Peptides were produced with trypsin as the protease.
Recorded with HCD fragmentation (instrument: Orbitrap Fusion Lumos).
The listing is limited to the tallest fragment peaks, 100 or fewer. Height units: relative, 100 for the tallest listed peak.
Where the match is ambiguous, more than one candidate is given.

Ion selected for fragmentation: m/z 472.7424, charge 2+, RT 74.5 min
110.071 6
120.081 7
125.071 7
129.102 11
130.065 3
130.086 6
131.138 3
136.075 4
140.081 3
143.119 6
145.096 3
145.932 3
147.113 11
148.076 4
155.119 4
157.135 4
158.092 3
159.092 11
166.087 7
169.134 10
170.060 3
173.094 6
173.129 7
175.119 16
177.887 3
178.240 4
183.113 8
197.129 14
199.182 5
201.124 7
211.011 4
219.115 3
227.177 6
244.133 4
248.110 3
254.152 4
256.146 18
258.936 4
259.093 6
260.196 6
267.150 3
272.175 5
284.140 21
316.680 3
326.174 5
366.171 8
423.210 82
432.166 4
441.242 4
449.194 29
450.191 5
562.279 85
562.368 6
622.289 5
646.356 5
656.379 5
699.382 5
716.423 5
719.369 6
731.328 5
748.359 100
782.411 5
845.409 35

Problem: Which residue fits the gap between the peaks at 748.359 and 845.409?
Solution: The peaks are 97.050 apart, matching proline (P) with residue mass 97.053.

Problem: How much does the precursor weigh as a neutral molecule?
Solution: Neutral mass: 943.470 Da; formula: (m/z − 1.00728) × 2.

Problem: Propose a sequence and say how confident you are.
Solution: VPWIC(cam)NR (near certain)

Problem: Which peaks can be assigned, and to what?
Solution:
m/z 175.12: y1
m/z 449.19: y3
m/z 562.28: y4
m/z 748.36: y5
m/z 845.41: y6
m/z 423.21: y6^2+
m/z 197.13: b2
m/z 158.09: y1-17
m/z 432.17: y3-17
m/z 731.33: y5-17
m/z 366.17: y5-17^2+
m/z 169.13: a2
m/z 256.15: int. PW-28
m/z 284.14: int. PW
m/z 159.09: imm. W

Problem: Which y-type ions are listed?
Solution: y1, y3, y4, y5 and y6.

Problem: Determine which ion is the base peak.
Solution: m/z 748.359 represents y5, namely the last 5 residues (WICNR), charge 1+.

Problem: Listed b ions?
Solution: b2.

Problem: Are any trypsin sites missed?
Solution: Zero missed sites.